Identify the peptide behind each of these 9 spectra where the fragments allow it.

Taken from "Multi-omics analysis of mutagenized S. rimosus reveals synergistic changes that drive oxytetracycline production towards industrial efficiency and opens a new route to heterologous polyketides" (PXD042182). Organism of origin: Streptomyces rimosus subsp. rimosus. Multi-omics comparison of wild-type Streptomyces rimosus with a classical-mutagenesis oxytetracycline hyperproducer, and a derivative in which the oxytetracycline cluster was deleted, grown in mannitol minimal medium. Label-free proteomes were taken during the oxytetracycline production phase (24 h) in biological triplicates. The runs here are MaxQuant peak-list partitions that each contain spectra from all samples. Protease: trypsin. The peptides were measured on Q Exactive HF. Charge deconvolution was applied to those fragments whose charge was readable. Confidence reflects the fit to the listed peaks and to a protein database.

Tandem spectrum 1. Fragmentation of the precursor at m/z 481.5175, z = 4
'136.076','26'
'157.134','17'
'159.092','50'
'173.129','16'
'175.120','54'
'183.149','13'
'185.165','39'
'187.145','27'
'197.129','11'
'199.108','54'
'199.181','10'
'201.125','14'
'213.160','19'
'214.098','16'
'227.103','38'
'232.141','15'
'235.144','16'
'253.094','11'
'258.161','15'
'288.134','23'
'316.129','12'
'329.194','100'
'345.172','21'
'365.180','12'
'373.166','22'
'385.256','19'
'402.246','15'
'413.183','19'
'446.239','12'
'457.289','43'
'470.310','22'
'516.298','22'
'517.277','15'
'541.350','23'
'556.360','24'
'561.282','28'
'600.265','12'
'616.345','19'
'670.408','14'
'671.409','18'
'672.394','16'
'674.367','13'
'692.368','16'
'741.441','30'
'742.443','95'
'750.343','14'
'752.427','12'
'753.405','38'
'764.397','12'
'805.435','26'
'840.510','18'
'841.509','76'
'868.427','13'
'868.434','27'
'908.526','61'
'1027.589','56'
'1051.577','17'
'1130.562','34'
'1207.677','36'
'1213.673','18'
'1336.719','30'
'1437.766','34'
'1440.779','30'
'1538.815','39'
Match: unassigned

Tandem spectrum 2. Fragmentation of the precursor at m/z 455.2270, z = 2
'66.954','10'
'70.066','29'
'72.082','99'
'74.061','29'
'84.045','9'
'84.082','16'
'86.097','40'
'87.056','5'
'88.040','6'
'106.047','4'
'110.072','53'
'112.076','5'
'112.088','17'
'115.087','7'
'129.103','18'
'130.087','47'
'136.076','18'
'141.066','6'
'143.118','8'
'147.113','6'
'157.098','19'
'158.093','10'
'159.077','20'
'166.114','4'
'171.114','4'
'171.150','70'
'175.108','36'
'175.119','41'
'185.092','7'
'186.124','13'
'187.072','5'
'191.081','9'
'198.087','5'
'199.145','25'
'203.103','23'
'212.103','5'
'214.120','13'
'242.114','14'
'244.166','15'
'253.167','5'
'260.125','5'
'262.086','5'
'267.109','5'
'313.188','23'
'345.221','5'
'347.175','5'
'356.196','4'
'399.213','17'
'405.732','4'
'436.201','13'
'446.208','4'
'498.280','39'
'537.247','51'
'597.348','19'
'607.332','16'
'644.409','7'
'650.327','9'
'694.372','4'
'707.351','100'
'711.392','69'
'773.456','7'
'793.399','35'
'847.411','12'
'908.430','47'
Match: TTGITC(+57.02)TR
Match confidence: firm
Fragment assignments: 74.061 -> a1; 86.097 -> immonium L/I; 112.088 -> immonium R-NH3; 158.093 -> y1-NH3; 175.108 -> a2; 175.119 -> y1; 185.092 -> b2-H2O; 203.103 -> b2; 242.114 -> b3-H2O; 260.125 -> b3; 436.201 -> y3; 537.247 -> y4; 650.327 -> y5; 707.351 -> y6

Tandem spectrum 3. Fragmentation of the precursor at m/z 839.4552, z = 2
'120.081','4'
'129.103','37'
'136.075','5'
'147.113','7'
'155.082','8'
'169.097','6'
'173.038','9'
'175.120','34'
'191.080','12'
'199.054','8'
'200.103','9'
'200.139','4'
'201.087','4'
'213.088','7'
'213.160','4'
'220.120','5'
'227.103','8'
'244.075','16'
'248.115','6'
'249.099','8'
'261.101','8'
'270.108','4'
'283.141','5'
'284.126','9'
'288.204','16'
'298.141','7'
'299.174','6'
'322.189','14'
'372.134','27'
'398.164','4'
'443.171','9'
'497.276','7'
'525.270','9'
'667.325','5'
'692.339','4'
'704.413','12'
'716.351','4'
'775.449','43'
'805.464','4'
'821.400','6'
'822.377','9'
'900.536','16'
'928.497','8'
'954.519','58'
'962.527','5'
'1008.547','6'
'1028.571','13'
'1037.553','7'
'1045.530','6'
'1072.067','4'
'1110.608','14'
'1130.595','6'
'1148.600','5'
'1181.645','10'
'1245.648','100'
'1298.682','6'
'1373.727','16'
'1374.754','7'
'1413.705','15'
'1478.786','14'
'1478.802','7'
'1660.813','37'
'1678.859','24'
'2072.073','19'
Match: AKPEAAGVPFHVADLR
Match confidence: good
Fragment assignments: 120.081 -> immonium F; 175.120 -> y1; 200.139 -> b2; 288.204 -> y2; 497.276 -> b5; 954.519 -> y8; 1110.608 -> y10; 1181.645 -> y11; 1478.786 -> y14

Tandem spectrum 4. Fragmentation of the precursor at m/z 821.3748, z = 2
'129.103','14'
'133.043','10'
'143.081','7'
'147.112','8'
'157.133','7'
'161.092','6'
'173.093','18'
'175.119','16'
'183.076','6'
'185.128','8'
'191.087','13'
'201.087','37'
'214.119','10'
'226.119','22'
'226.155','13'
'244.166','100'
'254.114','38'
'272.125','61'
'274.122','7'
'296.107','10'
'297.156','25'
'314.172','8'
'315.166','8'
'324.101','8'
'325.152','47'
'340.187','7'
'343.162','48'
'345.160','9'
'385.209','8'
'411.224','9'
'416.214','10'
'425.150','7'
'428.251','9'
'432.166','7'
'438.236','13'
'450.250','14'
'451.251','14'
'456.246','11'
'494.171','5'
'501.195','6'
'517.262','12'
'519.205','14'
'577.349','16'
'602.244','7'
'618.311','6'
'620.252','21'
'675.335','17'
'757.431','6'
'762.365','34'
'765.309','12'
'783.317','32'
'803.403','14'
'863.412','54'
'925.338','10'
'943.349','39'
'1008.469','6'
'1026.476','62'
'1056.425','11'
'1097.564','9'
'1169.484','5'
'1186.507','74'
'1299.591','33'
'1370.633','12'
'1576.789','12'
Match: EAAALC(+57.02)YTSGTTGDPK
Match confidence: firm
Fragment assignments: 129.103 -> y1-H2O; 133.043 -> immonium C(cam); 143.081 -> int AA; 147.112 -> y1; 157.133 -> int AL-CO; 173.093 -> a2; 183.076 -> b2-H2O; 185.128 -> int AL; 201.087 -> b2; 214.119 -> int AAA; 226.155 -> y2-H2O; 244.166 -> y2; 254.114 -> b3-H2O; 272.125 -> b3; 274.122 -> int LC(+57.02); 296.107 -> int C(+57.02)Y-CO; 315.166 -> a4; 324.101 -> int C(+57.02)Y; 325.152 -> b4-H2O; 343.162 -> b4; 345.160 -> int ALC(+57.02); 416.214 -> y4; 425.150 -> int C(+57.02)YT; 428.251 -> a5; 438.236 -> b5-H2O; 456.246 -> b5; 517.262 -> y5; 618.311 -> y6; 675.335 -> y7; 762.365 -> y8; 863.412 -> y9; 1008.469 -> y10-H2O; 1026.476 -> y10; 1169.484 -> y11-NH3; 1186.507 -> y11; 1299.591 -> y12; 1370.633 -> y13

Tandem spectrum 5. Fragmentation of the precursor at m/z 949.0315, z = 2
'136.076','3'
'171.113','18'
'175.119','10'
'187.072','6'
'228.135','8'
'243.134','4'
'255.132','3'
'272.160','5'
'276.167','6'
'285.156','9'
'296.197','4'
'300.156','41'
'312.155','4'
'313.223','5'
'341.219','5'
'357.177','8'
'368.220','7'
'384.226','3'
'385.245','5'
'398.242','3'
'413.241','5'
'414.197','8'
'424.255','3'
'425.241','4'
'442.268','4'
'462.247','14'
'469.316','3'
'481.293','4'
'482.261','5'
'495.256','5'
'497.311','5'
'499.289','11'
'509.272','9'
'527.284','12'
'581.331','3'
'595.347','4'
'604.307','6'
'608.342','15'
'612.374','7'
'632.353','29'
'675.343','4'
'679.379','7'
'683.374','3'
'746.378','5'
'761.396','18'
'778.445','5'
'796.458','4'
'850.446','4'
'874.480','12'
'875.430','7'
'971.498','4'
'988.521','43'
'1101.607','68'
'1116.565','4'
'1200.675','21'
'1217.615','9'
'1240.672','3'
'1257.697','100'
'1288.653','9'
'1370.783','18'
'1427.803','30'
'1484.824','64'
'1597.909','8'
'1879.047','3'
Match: IGELGGLGVLNLEGLWTR
Match confidence: firm
Fragment assignments: 171.113 -> b2; 175.119 -> y1; 187.072 -> int GE; 228.135 -> int LN; 243.134 -> int EL; 272.160 -> a3; 276.167 -> y2; 285.156 -> int GGLG; 300.156 -> b3; 341.219 -> int LNL; 357.177 -> int NLE; 384.226 -> int GVLN; 385.245 -> a4; 413.241 -> b4; 414.197 -> int NLEG; 462.247 -> y3; 499.289 -> a6; 509.272 -> b6-H2O; 527.284 -> b6; 632.353 -> y5; 679.379 -> b8-H2O; 761.396 -> y6; 778.445 -> b9-H2O; 796.458 -> b9; 874.480 -> y7; 971.498 -> y8-NH3; 988.521 -> y8; 1101.607 -> y9; 1200.675 -> y10; 1240.672 -> y11-NH3; 1257.697 -> y11; 1370.783 -> y12; 1427.803 -> y13; 1484.824 -> y14; 1597.909 -> y15

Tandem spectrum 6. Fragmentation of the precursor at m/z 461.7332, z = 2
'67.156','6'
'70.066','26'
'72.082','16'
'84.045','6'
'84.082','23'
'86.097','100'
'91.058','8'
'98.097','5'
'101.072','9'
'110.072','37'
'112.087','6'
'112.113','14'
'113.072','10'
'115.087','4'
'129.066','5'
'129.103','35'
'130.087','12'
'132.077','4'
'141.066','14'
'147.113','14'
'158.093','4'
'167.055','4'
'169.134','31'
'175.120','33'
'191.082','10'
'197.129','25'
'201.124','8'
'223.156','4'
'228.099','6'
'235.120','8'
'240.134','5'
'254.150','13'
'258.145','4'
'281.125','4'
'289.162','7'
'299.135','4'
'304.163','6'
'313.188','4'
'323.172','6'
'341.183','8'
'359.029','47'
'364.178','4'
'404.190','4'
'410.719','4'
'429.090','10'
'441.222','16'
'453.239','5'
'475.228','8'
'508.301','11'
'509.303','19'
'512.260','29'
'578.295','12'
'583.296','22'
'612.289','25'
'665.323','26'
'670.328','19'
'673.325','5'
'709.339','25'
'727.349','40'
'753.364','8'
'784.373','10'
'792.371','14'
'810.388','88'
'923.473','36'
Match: GSLSGGTSTR
Match confidence: good
Fragment assignments: 86.097 -> immonium L/I; 112.087 -> immonium R-NH3; 158.093 -> y1-NH3; 175.120 -> y1; 240.134 -> b3-H2O; 258.145 -> b3; 578.295 -> y6; 665.323 -> y7

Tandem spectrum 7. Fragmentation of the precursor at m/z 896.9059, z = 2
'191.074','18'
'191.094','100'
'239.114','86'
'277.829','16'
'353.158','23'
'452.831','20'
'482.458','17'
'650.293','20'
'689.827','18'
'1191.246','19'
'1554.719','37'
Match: THNTTSGVAHHMAGDEK
Match confidence: tentative
Fragment assignments: 239.114 -> b2; 353.158 -> b3; 650.293 -> y6; 1554.719 -> y15

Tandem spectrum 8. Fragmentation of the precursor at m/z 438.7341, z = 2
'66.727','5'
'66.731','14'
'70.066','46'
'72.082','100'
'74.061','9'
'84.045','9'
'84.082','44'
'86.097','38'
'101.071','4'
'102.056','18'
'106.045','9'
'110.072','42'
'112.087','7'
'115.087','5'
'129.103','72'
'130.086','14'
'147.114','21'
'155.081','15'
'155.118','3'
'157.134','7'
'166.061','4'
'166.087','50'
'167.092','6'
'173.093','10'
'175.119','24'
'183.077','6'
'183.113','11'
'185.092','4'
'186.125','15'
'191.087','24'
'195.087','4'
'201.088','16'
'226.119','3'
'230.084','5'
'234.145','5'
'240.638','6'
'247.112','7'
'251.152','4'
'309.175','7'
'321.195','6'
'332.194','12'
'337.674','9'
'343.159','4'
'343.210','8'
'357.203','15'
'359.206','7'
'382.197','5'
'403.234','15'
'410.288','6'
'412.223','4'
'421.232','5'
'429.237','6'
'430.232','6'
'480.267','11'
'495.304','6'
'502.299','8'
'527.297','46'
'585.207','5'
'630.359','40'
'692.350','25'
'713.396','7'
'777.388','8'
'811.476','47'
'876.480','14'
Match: VM(+15.99)GAVAGQK
Match confidence: firm
Fragment assignments: 72.082 -> immonium V; 84.045 -> immonium Q-NH3; 84.082 -> immonium K-NH3; 101.071 -> immonium Q; 129.103 -> y1-H2O; 130.086 -> y1-NH3; 147.114 -> y1; 183.113 -> b2-CH4SO; 247.112 -> b2; 332.194 -> y3; 403.234 -> y4; 502.299 -> y5; 630.359 -> y7; 713.396 -> y8-CH4SO; 777.388 -> y8

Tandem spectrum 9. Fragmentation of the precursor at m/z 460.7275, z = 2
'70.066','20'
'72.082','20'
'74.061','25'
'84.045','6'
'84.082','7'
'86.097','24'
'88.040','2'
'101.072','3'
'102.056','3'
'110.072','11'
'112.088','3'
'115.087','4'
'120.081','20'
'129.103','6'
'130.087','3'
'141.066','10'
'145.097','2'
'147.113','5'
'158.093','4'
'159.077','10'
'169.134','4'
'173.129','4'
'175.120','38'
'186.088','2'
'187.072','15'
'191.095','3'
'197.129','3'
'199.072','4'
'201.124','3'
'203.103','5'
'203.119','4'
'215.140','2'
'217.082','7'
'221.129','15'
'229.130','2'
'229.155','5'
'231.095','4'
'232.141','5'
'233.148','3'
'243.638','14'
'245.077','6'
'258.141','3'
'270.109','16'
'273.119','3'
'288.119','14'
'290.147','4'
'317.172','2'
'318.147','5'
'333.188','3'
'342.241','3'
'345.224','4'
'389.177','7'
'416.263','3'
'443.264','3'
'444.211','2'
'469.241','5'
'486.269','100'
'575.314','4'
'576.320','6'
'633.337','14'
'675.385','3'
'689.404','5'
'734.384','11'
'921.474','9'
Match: ADTFPVDR
Match confidence: firm
Fragment assignments: 70.066 -> immonium P; 72.082 -> immonium V; 74.061 -> immonium T; 88.040 -> immonium D; 112.088 -> immonium R-NH3; 120.081 -> immonium F; 158.093 -> y1-NH3; 159.077 -> a2; 169.134 -> int PV-CO; 175.120 -> y1; 187.072 -> b2; 197.129 -> int PV; 199.072 -> int DT-H2O; 217.082 -> int DT; 243.638 -> y4 2+; 270.109 -> b3-H2O; 273.119 -> y2-NH3; 288.119 -> b3; 290.147 -> y2; 317.172 -> y5 2+; 469.241 -> y4-NH3; 486.269 -> y4; 633.337 -> y5; 734.384 -> y6